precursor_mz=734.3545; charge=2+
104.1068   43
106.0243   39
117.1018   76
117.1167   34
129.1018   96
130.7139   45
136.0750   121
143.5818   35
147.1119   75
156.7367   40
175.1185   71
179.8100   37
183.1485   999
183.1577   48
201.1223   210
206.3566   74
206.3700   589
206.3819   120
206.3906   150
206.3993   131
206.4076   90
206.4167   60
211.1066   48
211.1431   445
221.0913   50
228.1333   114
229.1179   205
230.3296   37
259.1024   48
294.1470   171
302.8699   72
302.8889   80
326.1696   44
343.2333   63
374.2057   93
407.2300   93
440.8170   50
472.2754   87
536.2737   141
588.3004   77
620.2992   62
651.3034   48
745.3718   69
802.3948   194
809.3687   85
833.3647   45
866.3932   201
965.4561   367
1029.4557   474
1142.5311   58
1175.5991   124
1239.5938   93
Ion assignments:
147.1119,y1
294.1470,y2
407.2300,y3
536.2737,y4
651.3034,y5
809.3687,y7
866.3932,y8
1029.4557,y9
1142.5311,y10
1239.5938,y11
620.2992,y11++
229.1179,b2
326.1696,b3
129.1018,y1-H2O
343.2333,y3-CH4SO
472.2754,y4-CH4SO
745.3718,y7-CH4SO
802.3948,y8-CH4SO
965.4561,y9-CH4SO
1175.5991,y11-CH4SO
588.3004,y11-CH4SO++
211.1066,b2-H2O
201.1223,a2
374.2057,internal PIY
136.0750,immonium Y
Sequences that fit:
- VQ(deam)PIYGGTN(deam)EIM(ox)K - high
Mods: deamidation on Q2, deamidation on N9 and oxidation on M12 | Theoretical neutral mass: 1466.6963 Da | Share of listed intensity explained: 48% | Bond coverage: 10 of 12 | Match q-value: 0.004 | Protein match: Long-chain specific acyl-CoA dehydrogenase, mitochondrial (Acadl, P51174) | Measured neutral mass: 1466.694 Da | Order taken from the database: V1-Q2, G7-T8

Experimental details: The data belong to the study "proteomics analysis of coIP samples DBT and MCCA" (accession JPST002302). Source organism: Mus musculus. Recorded for this sample: genotype: wild type; treatment: IgG control pull-down. Digestion protease: trypsin. Measured on Q Exactive (HCD).